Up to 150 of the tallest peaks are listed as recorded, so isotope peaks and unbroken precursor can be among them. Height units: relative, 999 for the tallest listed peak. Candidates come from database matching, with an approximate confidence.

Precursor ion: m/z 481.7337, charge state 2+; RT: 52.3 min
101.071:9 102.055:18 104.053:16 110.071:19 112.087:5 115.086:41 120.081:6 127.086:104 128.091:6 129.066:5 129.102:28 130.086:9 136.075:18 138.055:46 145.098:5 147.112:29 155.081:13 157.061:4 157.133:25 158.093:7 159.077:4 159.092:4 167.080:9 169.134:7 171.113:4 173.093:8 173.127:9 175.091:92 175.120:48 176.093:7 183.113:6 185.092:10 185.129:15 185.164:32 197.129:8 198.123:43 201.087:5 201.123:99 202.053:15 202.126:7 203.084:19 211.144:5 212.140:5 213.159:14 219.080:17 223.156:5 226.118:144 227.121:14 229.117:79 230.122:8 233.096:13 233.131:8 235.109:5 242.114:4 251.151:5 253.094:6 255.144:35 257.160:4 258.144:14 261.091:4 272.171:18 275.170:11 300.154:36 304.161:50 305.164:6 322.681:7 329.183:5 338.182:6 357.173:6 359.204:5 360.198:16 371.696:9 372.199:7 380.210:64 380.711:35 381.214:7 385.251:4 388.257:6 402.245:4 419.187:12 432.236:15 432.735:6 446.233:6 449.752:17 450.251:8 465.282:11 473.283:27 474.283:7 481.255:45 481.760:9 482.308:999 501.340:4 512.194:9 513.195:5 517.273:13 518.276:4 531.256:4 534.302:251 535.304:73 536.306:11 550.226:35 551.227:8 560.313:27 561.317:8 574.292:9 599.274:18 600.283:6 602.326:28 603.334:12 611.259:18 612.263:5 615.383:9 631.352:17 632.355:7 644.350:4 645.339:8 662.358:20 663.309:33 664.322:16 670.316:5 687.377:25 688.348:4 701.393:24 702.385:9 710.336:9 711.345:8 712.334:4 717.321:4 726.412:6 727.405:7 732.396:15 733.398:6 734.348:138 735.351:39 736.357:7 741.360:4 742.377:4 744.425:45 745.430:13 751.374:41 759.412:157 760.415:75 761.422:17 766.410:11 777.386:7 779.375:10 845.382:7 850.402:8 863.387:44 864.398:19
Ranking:
* VEALMDER [0.99]
Theoretical neutral mass: 961.4539 Da
Precursor error: -1.1 ppm
Matched intensity: 17%
Cleavages seen: 7 of 7
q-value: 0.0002
Neutral mass: 961.453 Da
Order not shown by the fragments: none
Explained peaks: y6 at 734.348, a2 at 201.123, b2 at 229.117, y2 at 304.161, y1 at 175.120, y7 at 863.387, y6 iso1 at 735.351, b3 at 300.154, y4 at 550.226, y5 at 663.309, y7 iso1 at 864.398, immonium E at 102.055, immonium M at 104.053, y3 at 419.187, b2 iso1 at 230.122, y4 iso1 at 551.227, y6 iso2 at 736.357, a2 iso1 at 202.126, y1-NH3 at 158.093, y7-H2O at 845.382, y2 iso1 at 305.164, immonium R-NH3 at 112.087, y6-NH3 at 717.321
Probably mixed in: AM[Oxidation]ENLLQK [z=2] - y1 at 147.112, b2 at 219.080, y2 at 275.170, y3 at 388.257, y4 at 501.340, y5 at 615.383, y6 at 744.425

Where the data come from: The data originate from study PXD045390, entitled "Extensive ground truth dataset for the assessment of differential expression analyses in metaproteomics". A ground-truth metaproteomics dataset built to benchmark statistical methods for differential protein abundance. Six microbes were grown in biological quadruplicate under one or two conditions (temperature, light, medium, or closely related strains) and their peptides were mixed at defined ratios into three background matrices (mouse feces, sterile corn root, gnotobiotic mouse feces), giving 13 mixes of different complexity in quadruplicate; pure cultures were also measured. Protease for the digest: trypsin. Mass spectrometer Orbitrap Exploris 480, fragmentation HCD.